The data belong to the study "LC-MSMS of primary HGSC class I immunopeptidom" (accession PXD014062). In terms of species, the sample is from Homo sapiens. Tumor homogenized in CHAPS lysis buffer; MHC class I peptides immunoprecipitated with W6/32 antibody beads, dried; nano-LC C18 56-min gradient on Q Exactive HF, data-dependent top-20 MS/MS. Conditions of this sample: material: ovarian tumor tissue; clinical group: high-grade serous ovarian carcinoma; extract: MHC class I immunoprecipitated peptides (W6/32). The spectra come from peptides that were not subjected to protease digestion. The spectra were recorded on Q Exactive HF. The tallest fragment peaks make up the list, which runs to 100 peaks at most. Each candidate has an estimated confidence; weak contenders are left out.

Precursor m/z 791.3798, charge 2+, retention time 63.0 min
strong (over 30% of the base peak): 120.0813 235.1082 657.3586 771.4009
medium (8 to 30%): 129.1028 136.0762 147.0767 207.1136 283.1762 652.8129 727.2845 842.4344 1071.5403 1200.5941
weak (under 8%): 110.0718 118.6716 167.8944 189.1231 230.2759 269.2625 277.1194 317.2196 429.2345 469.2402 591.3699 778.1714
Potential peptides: {"YAFETQANPGKGEGL": "firm, 99%"}
Molecular formula: C70H104N18O24
Calculated mass: 1580.7471 Da
Precursor mass error: -1.3 ppm
Matched intensity: 78%
Neutral mass: 1580.745 Da
Residues the ladder does not order: Y1-A2, T5-Q6, P9-E13, G14-L15
Annotation:
120.0813 → immonium F
136.0762 → immonium Y
189.1231 → y2
207.1136 → a2
235.1082 → b2
277.1194 → int. FE
283.1762 → int. PGK
469.2402 → int. PGKGE
657.3586 → y7
771.4009 → y8
842.4344 → y9
1071.5403 → y11
1200.5941 → y12